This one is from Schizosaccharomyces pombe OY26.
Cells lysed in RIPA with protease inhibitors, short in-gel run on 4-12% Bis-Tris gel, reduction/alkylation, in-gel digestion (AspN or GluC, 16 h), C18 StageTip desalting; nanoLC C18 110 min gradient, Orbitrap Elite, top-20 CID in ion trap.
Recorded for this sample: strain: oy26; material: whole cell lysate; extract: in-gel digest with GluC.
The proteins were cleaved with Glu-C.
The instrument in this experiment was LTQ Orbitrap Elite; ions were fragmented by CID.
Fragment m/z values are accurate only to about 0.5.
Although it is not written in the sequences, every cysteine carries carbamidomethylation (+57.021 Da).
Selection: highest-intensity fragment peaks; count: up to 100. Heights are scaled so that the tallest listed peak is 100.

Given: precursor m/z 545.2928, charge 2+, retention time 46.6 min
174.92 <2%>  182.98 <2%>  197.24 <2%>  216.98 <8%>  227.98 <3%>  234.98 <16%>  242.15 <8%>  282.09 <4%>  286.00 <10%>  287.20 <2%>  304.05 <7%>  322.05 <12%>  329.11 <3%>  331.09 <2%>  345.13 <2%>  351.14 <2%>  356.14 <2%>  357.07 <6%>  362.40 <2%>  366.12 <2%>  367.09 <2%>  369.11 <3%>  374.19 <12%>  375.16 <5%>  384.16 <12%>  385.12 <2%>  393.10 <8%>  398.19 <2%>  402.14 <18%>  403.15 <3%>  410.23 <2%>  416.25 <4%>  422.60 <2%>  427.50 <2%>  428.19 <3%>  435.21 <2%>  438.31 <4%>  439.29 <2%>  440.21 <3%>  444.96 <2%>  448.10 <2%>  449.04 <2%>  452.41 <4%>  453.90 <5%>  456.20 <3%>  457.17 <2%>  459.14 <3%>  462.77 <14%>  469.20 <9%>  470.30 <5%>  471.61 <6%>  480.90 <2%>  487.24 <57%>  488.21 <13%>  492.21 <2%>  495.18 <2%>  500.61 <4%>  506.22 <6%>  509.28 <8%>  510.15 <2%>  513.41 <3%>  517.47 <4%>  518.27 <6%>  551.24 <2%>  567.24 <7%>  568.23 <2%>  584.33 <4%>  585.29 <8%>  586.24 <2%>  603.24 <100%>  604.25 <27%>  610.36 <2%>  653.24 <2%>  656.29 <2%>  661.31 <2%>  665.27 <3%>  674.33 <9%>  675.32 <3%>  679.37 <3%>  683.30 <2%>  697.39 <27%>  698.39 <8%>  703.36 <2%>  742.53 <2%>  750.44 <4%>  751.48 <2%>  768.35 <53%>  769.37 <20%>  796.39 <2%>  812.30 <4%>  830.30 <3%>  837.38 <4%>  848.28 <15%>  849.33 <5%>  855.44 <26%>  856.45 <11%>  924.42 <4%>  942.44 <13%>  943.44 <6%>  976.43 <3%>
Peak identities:
* 216.98 = y2-H2O
* 234.98 = y2
* 242.15 = b2
* 304.05 = y3-H2O
* 322.05 = y3
* 329.11 = b3
* 393.10 = y4
* 416.25 = b4
* 469.20 = b5-H2O
* 487.24 = b5
* 506.22 = y5
* 567.24 = b6-NH3
* 568.23 = b6-NH3 13C
* 584.33 = b6
* 585.29 = y6-H2O
* 586.24 = y6-H2O 13C
* 603.24 = y6
* 604.25 = y6 13C
* 674.33 = y7
* 675.32 = y7 13C
* 679.37 = b7-H2O
* 697.39 = b7
* 698.39 = b7 13C
* 750.44 = b8-H2O
* 751.48 = b8-H2O 13C
* 768.35 = b8
* 769.37 = b8 13C
* 830.30 = y9-H2O
* 837.38 = b9-H2O
* 848.28 = y9
* 849.33 = y9 13C
* 855.44 = b9
* 856.45 = b9 13C
* 924.42 = b10-H2O
* 942.44 = b10
* 943.44 = b10 13C
* 976.43 = y10
Top candidate: IKSSAPLASSE (confidence 0.99)
Formula: C46H80N12O18; Calculated mass: 1088.5714 Da; Precursor error: -0.3 ppm; Matched intensity: 68%; Cleavages seen: 10 of 10; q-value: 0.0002; Protein: Eukaryotic translation initiation factor 4 gamma (tif471, Q10475); Location: 715-725; Protein's organism: Schizosaccharomyces pombe; Measured neutral mass: 1088.571 Da